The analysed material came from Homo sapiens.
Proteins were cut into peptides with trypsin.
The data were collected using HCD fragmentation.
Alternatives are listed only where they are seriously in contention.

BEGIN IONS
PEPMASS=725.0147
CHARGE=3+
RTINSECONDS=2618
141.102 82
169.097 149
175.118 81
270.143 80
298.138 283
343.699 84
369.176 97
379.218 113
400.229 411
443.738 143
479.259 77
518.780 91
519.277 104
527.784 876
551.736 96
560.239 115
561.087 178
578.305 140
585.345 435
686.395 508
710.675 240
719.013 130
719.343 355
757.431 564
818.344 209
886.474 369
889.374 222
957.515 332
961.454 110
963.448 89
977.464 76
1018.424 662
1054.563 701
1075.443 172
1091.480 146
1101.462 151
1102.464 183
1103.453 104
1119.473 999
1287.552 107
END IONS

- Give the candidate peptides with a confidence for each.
  1. (+43.01)-SLC(+57.02)REEAETPAEATGKPQR (99%)

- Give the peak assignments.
  b9 at 1119.473, y10++ at 527.784, y10 at 1054.563, b8 at 1018.424, y7 at 757.431, y6 at 686.395, y5 at 585.345, y3 at 400.229, y8 at 886.474, p-NH3+++ at 719.343, y9 at 957.515, internal PAE at 298.138, b7 at 889.374, b6 at 818.344, b9-H2O M+1 at 1102.464, b9-H2O at 1101.462, internal PA at 169.097, a9 at 1091.480, y8++ at 443.738, y11++ at 578.305, p-H2O+++ at 719.013, b9++ at 560.239, y7++ at 379.218, b11 at 1287.552, y10-NH3++ at 519.277, internal PAEA at 369.176, y10-H2O++ at 518.780, y6++ at 343.699, internal PA-CO at 141.102, y1 at 175.118, internal TPA at 270.143, y9++ at 479.259

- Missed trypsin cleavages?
  1 missed, following R4.

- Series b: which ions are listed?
  b6, b7, b8, b9 and b11.

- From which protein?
  Protein KRI1 homolog (KRI1, Q8N9T8), residues 589 to 607.

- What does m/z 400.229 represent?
  The peak at m/z 400.229 is assigned to y3, which represents the last 3 residues (PQR), charge 1+.